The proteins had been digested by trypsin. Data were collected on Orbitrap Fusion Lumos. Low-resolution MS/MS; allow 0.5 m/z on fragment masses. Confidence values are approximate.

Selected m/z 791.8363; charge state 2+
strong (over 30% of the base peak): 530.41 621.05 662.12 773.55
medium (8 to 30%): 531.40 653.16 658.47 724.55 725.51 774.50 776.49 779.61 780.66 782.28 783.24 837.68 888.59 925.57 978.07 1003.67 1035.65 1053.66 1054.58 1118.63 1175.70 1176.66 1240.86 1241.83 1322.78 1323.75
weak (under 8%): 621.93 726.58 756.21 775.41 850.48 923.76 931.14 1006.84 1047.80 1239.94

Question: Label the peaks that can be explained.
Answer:
ion	m/z
y4	530.41
y5 +Q	658.47
y6 +D	773.55
y7 +D	888.59
y8 +D	1003.67
y9 +D	1118.63
y10 +G	1175.70
y11 +F	1322.78
y11++	662.12
b8	925.57
b9 +Q	1053.66
b9-H2O	1035.65
y4 isotope	531.40
y6 isotope	774.50
b9 isotope	1054.58
y10 isotope	1176.66
y11 isotope	1323.75

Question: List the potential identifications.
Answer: FLFGDDDDQPEER, 99%

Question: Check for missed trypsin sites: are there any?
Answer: No, none.

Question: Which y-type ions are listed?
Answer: y4, y5, y6, y7, y8, y9, y10 and y11.